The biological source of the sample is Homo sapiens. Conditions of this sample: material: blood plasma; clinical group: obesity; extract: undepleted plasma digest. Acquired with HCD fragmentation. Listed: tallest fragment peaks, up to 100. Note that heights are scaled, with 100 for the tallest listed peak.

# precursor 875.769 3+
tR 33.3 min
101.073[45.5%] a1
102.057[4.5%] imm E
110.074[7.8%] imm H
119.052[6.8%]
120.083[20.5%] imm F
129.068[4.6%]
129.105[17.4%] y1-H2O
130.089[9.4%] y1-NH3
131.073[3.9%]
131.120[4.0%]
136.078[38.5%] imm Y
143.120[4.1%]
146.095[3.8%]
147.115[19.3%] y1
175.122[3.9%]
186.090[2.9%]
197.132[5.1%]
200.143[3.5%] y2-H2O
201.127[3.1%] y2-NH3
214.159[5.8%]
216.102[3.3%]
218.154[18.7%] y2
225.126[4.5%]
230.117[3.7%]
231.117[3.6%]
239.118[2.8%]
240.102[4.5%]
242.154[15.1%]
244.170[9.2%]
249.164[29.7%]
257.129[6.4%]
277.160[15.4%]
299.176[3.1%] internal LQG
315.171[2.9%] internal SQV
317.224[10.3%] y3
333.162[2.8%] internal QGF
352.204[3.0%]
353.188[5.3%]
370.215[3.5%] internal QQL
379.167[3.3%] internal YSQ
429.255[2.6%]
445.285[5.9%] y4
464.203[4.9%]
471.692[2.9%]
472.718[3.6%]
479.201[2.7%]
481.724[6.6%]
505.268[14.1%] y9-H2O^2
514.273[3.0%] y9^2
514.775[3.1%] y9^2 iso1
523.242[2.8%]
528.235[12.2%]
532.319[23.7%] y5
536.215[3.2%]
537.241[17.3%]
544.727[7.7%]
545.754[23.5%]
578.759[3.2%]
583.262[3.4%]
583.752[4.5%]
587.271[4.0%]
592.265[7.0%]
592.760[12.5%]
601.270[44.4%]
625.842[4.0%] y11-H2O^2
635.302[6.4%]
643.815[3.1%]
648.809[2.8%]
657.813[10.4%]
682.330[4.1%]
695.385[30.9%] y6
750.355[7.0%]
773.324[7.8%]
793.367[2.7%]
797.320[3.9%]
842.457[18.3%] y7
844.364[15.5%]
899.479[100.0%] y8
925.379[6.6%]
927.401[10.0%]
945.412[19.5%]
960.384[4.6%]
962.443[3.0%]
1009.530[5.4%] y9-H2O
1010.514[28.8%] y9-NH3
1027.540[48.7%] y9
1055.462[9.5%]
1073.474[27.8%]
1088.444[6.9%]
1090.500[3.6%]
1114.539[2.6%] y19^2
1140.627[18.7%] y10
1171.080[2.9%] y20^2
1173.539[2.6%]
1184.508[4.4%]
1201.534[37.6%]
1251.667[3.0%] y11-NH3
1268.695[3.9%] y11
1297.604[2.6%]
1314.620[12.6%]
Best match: QRIYEDHDATQQLQGFYSQVAK
Conf.: 99%
Mods: none; Chemical formula: C115H173N33O38; Protein match: Inter-alpha-trypsin inhibitor heavy chain H1 (ITIH1, P19827); Protein positions: 456-477; Organism: Homo sapiens; Precursor neutral mass: 2624.285 Da; Order not shown by the fragments: Q1-R2, Y4-Q11